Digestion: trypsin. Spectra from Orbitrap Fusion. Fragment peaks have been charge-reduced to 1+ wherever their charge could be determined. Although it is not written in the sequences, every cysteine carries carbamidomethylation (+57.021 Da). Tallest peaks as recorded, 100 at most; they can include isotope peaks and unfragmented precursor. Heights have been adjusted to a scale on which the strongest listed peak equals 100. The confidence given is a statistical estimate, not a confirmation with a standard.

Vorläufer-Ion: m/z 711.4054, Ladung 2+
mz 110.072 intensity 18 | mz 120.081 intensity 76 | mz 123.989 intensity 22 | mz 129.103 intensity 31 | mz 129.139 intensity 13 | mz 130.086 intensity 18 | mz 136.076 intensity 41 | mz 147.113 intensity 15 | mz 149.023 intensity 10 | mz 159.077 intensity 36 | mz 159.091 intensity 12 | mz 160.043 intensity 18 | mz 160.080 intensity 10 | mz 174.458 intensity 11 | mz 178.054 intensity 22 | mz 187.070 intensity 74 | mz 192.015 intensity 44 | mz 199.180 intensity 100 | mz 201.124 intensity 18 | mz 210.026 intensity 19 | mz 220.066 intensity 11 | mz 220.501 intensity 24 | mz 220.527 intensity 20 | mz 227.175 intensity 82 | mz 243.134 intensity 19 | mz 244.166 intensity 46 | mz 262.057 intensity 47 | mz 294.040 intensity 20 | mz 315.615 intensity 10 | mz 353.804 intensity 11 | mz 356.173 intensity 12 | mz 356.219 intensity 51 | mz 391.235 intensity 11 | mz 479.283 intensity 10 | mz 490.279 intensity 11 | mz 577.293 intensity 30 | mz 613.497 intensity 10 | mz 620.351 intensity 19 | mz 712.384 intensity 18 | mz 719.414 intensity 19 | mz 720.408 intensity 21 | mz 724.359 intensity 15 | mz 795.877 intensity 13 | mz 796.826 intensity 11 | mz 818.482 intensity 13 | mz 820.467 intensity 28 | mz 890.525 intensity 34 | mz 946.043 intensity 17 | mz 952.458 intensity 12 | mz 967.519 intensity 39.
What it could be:
#1 LLEVFSVDKFPK (near certain, 99%)
Explained intensity: 36%
Fragment ions: 147.113: y1, 244.166: y2, 391.235: y3, 967.519: y8, 227.175: b2, 356.219: b3, 129.103: y1-H2O, 130.086: y1-NH3, 199.180: a2, 120.081: imm(F)